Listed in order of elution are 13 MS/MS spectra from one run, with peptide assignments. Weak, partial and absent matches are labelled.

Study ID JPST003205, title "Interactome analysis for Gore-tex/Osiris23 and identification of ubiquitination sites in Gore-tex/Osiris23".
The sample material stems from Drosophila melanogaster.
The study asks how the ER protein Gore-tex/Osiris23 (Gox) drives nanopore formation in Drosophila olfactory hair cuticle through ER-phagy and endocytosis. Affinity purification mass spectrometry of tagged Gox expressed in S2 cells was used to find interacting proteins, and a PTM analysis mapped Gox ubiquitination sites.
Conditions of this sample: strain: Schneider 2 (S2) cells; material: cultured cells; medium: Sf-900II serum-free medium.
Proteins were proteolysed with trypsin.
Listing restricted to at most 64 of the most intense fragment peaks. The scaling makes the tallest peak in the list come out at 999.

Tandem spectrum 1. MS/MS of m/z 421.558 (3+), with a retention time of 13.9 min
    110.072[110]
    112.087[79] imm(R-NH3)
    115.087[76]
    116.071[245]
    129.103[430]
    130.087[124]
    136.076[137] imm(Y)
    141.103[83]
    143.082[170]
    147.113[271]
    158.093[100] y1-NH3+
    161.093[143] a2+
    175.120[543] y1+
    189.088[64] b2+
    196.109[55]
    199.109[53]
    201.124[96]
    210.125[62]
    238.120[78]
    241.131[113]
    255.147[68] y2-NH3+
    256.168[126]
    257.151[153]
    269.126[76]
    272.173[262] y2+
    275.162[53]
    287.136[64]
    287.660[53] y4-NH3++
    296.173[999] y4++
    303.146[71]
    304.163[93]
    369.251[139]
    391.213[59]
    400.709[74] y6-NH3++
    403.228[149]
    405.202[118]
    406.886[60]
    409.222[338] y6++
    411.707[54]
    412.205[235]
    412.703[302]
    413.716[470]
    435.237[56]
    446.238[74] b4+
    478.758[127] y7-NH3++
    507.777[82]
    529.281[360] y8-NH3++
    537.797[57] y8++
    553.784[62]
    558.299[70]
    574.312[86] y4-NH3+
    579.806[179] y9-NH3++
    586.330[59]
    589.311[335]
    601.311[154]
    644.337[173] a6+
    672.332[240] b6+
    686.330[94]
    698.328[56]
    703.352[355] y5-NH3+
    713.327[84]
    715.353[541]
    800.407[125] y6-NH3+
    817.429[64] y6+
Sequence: STTRPEYRPR - 99%
Molecular formula: C53H87N19O17
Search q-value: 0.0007
Source protein: RNA-binding protein spenito (nito, Q7KMJ6)

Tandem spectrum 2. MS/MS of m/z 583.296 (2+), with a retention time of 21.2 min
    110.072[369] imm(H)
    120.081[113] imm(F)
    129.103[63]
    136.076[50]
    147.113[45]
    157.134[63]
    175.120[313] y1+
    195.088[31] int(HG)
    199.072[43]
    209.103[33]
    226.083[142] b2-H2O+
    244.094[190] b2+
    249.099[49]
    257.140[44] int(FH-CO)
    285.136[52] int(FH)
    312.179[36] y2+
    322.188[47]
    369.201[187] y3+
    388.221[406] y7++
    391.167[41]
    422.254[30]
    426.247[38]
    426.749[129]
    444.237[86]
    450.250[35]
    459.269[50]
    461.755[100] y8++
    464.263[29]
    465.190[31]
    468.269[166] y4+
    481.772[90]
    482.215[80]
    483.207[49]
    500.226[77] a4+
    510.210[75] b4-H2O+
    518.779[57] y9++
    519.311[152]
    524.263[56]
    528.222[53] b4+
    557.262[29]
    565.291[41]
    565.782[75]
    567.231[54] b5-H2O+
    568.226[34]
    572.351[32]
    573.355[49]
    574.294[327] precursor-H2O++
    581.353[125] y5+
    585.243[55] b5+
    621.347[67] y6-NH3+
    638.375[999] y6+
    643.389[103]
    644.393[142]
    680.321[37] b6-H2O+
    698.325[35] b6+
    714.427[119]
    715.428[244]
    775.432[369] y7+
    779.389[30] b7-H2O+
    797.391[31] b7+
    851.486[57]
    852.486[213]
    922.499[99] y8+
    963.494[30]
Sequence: ENFHGLVGHR - 99%
Molecular formula: C51H76N18O14
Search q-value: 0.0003

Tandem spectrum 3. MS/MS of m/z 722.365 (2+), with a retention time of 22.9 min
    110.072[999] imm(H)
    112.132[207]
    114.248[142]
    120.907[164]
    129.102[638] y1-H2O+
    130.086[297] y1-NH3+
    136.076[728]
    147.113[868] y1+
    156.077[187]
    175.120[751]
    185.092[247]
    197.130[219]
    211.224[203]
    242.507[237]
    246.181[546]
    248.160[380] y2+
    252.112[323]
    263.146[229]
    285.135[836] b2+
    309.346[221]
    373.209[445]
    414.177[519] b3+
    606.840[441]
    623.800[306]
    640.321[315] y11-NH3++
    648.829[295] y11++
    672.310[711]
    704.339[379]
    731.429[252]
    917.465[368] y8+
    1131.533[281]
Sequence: FHEIVNENNVTK - 99%
Molecular formula: C63H98N18O21
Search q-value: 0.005
Source protein: Ribosomal L1 domain-containing protein CG13096 (CG13096, Q9VLK2)

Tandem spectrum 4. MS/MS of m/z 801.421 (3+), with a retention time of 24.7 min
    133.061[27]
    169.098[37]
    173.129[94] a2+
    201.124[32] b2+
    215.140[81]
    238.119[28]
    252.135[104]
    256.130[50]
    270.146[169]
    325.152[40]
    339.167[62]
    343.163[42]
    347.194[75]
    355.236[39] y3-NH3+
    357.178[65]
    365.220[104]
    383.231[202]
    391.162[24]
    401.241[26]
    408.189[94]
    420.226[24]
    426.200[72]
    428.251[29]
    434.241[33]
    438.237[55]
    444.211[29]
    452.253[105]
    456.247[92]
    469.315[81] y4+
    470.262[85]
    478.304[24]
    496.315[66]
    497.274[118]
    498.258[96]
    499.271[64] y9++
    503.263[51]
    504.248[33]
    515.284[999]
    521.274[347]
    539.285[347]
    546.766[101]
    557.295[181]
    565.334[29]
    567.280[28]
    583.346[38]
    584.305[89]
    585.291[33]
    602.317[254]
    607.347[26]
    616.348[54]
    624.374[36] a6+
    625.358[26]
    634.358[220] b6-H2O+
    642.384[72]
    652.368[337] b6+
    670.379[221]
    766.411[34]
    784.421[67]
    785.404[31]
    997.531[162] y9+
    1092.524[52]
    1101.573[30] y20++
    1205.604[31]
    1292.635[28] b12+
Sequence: TVPEKPAPVEEDIPSDTQPPKK - 60%; or another sequence or form - 40%

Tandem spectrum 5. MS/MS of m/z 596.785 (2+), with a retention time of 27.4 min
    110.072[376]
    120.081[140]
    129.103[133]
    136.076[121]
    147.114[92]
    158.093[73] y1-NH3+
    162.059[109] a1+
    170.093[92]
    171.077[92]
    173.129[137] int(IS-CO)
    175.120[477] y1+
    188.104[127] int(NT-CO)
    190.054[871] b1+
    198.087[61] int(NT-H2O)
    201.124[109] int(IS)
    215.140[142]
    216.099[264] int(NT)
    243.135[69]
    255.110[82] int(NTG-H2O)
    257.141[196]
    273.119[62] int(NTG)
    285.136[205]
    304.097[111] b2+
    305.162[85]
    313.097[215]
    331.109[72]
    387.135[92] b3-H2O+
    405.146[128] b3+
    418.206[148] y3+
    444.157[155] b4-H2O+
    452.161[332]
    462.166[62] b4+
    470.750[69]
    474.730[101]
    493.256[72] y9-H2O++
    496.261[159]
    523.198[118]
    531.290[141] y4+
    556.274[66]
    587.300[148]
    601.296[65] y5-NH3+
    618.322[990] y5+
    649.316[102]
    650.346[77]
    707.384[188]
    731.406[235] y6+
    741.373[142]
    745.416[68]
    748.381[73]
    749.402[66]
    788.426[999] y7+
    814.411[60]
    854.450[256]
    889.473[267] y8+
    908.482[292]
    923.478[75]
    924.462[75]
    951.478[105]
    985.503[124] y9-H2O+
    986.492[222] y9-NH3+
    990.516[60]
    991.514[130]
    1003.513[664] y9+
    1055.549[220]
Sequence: (ac)-M(ox)NTGISLNER - 99%
Molecular formula: C47H81N15O19S
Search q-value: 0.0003
Source protein: RE74585p (Dmel\CG9775, Q9VN39)

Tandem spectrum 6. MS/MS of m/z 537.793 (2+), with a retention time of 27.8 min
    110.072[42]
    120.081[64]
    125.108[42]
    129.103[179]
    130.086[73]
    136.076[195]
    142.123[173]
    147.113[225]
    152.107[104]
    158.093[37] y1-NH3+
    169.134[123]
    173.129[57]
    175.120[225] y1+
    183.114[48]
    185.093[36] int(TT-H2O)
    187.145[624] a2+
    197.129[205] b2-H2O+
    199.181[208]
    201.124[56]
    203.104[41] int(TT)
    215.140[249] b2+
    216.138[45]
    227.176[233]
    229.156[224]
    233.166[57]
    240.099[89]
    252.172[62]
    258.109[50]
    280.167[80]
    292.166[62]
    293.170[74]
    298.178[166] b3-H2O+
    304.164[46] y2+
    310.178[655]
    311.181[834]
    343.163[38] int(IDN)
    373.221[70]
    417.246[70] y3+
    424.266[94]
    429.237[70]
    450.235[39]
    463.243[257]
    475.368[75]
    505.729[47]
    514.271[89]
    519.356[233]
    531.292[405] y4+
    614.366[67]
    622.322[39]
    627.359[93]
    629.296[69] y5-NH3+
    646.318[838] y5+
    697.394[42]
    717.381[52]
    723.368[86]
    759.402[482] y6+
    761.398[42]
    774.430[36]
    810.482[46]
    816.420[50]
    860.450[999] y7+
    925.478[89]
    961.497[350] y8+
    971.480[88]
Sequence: LTTIDNLER - 99%
Molecular formula: C45H79N13O17
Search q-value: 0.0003
Source protein: DREF transcription factor (Dref, O96083)

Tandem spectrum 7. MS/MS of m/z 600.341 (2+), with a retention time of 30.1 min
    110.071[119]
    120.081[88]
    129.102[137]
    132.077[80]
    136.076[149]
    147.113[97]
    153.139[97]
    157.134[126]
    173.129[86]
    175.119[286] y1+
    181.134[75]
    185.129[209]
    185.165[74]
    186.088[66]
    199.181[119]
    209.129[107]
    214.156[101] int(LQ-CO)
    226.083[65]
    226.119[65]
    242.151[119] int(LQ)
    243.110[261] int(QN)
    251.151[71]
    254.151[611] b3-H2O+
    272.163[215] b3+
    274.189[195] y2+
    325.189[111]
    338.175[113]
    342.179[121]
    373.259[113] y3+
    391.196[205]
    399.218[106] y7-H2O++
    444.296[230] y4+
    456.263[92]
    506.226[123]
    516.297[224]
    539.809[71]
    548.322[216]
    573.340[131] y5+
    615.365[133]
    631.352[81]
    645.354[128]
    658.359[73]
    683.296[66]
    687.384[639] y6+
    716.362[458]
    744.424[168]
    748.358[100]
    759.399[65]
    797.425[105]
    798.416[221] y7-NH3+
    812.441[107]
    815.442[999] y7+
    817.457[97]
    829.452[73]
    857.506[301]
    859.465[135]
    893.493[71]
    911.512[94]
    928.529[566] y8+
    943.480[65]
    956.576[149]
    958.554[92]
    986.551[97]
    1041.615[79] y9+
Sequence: ASLLQNEAVVR - 99%
Molecular formula: C51H90N16O17
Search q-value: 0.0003
Source protein: type I protein arginine methyltransferase (Art3, Q9VFB3)

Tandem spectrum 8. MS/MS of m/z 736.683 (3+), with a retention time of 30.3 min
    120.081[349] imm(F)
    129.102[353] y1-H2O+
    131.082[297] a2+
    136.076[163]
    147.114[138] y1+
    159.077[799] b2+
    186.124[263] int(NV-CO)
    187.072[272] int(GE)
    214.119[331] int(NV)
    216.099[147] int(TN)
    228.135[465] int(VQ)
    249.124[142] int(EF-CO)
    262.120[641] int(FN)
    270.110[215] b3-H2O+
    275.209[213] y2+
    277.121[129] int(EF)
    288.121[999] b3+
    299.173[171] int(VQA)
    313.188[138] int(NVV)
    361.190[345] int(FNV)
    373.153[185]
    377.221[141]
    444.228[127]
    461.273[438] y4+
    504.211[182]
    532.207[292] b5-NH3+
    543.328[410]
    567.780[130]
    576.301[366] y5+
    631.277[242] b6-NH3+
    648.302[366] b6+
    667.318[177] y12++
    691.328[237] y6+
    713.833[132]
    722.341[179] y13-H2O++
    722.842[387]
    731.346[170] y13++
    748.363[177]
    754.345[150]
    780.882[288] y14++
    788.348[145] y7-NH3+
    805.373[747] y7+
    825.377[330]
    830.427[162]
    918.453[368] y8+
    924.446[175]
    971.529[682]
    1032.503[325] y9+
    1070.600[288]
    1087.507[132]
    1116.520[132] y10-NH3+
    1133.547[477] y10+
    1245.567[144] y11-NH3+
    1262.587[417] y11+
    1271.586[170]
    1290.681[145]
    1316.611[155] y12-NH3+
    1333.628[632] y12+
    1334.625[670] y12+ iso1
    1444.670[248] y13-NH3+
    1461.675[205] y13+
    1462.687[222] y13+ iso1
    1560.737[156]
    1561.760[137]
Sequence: TGEFNVVQAETNINDDGEKK - 99%
Molecular formula: C92H146N26O37
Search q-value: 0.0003
Source protein: GEO09167p1 (Nph, Q9VAC4)

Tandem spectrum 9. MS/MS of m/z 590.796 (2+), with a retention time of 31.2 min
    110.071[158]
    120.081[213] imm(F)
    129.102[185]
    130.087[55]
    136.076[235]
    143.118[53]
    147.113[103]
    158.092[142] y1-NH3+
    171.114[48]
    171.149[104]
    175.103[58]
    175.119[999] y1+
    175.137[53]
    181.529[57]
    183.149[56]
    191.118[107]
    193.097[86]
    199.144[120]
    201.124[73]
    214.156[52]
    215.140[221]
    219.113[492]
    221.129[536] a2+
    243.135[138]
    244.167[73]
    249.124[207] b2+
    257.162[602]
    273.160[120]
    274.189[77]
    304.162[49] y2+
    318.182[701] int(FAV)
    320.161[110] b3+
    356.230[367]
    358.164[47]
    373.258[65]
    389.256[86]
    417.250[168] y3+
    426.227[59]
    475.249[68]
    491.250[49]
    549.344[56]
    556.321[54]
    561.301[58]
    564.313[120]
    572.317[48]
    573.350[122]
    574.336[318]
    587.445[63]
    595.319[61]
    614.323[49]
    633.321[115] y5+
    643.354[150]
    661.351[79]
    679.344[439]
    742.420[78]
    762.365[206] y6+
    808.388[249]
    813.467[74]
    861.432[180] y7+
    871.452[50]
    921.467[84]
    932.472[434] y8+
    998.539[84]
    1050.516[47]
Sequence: TFAVESELER - 99%
Molecular formula: C51H81N13O19
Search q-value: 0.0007

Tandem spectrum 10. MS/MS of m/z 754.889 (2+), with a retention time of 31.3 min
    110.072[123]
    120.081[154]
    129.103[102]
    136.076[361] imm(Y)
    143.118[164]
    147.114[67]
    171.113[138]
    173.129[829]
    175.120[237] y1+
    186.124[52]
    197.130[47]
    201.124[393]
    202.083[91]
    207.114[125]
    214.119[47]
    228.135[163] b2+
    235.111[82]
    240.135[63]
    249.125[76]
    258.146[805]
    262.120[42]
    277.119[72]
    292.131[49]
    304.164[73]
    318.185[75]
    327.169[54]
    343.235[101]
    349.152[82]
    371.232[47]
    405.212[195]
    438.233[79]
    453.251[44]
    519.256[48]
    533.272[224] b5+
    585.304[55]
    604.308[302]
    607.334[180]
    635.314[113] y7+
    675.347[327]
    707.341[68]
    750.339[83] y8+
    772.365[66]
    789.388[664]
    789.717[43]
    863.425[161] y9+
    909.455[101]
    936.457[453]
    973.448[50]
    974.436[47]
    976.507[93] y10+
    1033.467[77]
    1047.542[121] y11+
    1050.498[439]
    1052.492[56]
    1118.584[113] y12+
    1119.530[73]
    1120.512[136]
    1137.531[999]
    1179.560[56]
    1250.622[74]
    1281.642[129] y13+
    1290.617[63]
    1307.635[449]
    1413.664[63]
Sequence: VQYAAIIDAGSTGSR - 99%
Molecular formula: C64H105N19O23
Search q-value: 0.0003

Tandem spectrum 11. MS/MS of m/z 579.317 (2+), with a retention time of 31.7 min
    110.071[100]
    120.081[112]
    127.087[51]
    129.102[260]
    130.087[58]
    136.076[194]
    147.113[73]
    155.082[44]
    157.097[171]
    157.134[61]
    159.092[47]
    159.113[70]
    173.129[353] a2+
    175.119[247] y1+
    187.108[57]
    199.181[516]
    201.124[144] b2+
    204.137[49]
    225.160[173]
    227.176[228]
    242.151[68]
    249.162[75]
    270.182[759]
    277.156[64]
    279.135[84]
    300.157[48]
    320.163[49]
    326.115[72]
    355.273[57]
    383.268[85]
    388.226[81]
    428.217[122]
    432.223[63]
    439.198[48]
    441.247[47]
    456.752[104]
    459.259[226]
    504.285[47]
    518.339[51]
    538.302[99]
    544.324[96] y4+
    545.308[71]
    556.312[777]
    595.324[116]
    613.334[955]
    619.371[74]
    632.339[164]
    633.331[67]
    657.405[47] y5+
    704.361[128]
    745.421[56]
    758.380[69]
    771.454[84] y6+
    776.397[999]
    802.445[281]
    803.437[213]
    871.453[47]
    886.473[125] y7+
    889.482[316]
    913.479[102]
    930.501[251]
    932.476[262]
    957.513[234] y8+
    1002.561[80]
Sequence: SIADNLLQQR - 90%
Molecular formula: C48H84N16O17
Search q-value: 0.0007
Source protein: Nuclear pore complex protein Nup205 (Nup205, Q8IQV9)

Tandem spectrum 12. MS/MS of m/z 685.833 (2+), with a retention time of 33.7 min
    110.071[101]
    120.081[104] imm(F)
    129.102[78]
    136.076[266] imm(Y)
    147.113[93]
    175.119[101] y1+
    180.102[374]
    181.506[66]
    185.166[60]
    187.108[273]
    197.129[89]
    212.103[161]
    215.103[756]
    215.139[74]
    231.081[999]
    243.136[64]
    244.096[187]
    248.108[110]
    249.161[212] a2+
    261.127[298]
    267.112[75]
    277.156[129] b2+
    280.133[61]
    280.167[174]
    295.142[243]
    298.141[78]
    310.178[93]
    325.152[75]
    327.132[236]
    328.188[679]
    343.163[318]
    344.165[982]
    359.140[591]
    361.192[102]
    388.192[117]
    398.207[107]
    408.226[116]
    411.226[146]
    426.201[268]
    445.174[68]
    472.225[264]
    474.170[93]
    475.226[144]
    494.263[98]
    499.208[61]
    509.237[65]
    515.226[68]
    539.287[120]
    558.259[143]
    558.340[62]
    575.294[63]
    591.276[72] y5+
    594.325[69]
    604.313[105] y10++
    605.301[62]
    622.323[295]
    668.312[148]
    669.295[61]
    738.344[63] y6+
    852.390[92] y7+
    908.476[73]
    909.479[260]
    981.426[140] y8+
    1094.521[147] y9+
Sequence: YLIENFASEER - 90%
Molecular formula: C61H91N15O21
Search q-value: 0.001

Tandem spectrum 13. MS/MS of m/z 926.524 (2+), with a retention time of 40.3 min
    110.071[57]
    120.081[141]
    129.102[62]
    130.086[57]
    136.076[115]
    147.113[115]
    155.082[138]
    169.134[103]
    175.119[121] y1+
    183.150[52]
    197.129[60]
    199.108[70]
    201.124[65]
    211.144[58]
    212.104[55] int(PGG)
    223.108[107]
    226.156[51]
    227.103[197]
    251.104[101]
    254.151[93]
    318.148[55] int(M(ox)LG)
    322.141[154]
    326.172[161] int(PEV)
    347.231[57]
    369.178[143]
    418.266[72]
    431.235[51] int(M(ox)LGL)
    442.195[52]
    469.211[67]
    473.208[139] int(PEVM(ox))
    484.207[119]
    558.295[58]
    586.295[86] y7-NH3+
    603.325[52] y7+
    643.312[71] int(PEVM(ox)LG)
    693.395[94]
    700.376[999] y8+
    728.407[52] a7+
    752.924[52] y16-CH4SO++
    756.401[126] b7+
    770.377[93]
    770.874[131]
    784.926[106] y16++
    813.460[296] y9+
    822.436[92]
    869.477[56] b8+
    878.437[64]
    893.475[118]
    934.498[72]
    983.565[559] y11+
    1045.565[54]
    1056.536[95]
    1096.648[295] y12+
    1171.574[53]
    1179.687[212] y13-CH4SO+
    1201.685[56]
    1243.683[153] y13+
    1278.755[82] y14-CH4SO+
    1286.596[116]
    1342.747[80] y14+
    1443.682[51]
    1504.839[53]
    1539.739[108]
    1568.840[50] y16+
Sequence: LGLPEVM(ox)LGLLPGGGGTVR - 99%
Molecular formula: C82H142N22O24S
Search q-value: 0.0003
Source protein: Trifunctional enzyme subunit alpha, mitochondrial (Mtpalpha, Q9V397)